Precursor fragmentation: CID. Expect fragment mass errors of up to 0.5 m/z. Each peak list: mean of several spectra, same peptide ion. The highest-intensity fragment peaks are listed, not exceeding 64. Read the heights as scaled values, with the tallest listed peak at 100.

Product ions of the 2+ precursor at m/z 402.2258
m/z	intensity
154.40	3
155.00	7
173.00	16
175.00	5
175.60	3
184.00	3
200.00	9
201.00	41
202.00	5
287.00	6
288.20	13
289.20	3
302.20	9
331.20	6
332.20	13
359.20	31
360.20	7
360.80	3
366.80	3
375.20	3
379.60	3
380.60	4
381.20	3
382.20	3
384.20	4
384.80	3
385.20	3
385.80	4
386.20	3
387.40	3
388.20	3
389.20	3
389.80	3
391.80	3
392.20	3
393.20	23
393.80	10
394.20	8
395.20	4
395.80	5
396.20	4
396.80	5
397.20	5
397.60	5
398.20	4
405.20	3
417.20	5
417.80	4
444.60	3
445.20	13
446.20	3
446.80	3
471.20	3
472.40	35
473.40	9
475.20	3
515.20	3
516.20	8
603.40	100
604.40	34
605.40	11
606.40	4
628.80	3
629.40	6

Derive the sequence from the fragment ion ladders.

The precursor at m/z 402.2258, charge 2+, has a neutral mass of 802.437 Da.

y ladder (C-terminus first), start = water + proton (19.018):
y1 175.00: +155.98 = R
y2 288.20: +113.20 = L/I
y3 359.20: +71.00 = A
y4 472.40: +113.20 = L/I
y5 603.40: +131.00 = M
What is left from the last y ion to MH+: 200.04 = possibly A + E, or C + P, or L/I + S, or T + V (order not shown)

b series | from N-terminus | start H+ (1.007):
b2 201.00: +199.99 = possibly A + E, or C + P, or L/I + S, or T + V (order not shown)
b3 332.20: +131.20 = M
b4 445.20: +113.00 = L/I
b5 516.20: +71.00 = A
b6 629.40: +113.20 = L/I
The whole peptide (MH+ - H2O) lies 156.03 above the last b ion, matching R

So far the sequence reads {199.99}MLALR, with masses in place of the unread parts. I and L are not distinguished.

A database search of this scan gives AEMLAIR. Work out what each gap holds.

199.99: AE, 200.080 by calculation
The whole peptide comes to 802.437 Da, against 802.437 measured.

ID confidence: 99%
Annotation:
175.00	y_1
288.20	y_2
359.20	y_3
472.40	y_4
603.40	y_5
302.20	y_5^2+
201.00	b_2
332.20	b_3
445.20	b_4
516.20	b_5
629.40	b_6
173.00	a_2
393.20	prec-18^2+
360.20	y_3 isotope
446.20	b_4 isotope
473.40	y_4 isotope
604.40	y_5 isotope